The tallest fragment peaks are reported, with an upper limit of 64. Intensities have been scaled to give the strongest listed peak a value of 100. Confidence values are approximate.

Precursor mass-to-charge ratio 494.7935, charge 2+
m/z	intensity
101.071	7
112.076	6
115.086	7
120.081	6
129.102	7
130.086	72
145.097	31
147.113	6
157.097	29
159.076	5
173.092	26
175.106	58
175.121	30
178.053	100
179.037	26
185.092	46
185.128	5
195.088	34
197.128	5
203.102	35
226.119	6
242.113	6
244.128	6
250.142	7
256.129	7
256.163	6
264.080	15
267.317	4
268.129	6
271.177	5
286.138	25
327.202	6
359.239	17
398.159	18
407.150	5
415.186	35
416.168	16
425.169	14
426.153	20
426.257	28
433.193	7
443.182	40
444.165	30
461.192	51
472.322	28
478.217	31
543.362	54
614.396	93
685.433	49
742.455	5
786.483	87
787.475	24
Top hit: TTTAAALALR (0.99)
PTMs: none; Formula: C42H77N13O14; Calculated monoisotopic mass: 987.5713 Da; Backbone bonds with an ion: 7 of 9
Explained peaks:
101.071	7	?
112.076	6	?
115.086	7	?
120.081	6	?
129.102	7	?
130.086	72	?
145.097	31	TA-CO internal
147.113	6	?
157.097	29	?
159.076	5	?
173.092	26	TA internal
175.106	58	a2
175.121	30	y1
178.053	100	?
179.037	26	?
185.092	46	b2-H2O
185.128	5	AL internal
195.088	34	?
197.128	5	?
203.102	35	b2
226.119	6	TAA-H2O internal
242.113	6	?
244.128	6	TAA internal
250.142	7	?
256.129	7	?
256.163	6	AAL internal
264.080	15	?
267.317	4	?
268.129	6	?
271.177	5	y2-NH3
286.138	25	b3-H2O
327.202	6	AAAL internal
359.239	17	y3
398.159	18	?
407.150	5	?
415.186	35	?
416.168	16	?
425.169	14	?
426.153	20	?
426.257	28	?
433.193	7	?
443.182	40	?
444.165	30	?
461.192	51	?
472.322	28	y4
478.217	31	?
543.362	54	y5
614.396	93	y6
685.433	49	y7
742.455	5	?
786.483	87	y8
787.475	24	?

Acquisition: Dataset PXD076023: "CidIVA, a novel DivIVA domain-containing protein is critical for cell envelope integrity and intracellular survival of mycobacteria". Sample conditions: organism: Mycobacterium smegmatis; material: cell lysate immunoprecipitate; treatment: anti-FLAG pull-down; time: 12 h growth. Protein digestion was performed with trypsin. Fragmentation: HCD; instrument: orbitrap.